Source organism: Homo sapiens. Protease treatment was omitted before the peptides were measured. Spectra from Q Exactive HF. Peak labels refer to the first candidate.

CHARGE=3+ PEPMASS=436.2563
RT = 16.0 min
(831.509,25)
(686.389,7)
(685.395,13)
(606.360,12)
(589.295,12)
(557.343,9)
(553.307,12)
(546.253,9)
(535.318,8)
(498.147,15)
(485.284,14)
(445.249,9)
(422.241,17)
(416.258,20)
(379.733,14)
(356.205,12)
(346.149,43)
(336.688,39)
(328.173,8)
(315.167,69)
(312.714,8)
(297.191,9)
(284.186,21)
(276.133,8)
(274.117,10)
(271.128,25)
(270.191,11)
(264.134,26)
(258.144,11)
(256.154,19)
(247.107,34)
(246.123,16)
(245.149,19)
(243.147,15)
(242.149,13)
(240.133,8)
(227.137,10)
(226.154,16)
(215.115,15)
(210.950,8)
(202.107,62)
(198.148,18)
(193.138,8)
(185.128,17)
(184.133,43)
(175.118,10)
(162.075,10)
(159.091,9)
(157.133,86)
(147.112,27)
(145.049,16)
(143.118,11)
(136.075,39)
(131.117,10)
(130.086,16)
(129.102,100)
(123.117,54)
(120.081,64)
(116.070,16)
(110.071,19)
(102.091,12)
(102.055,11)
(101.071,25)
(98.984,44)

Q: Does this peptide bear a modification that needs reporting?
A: No modification to report.

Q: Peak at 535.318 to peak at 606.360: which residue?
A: Gap 71.042: alanine (A), residue mass 71.037.

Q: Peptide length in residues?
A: The peptide has 11 residues.

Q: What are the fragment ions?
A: 147.112 is y(1) +K; 422.241 is y(3) +FQ; 535.318 is y(4) +I; 606.360 is y(5) +A; 831.509 is y(7) +PK; 416.258 is y(7)++; 185.128 is b(2) +AL; 129.102 is y(1)-H2O; 130.086 is y(1)-NH3; 258.144 is y(2)-NH3; 553.307 is y(9)-NH3++; 157.133 is a(2); 297.191 is int(PKA); 557.343 is int(PKAIF); 101.071 is immonium Q; 120.081 is immonium F; 136.075 is immonium Y

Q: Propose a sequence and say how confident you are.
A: ALQYPKAIFQK (0.99)

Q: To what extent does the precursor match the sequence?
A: Calculated m/z 436.2554 implies an error of +2.0 ppm.

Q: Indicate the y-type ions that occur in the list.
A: y1, y3, y4, y5 and y7.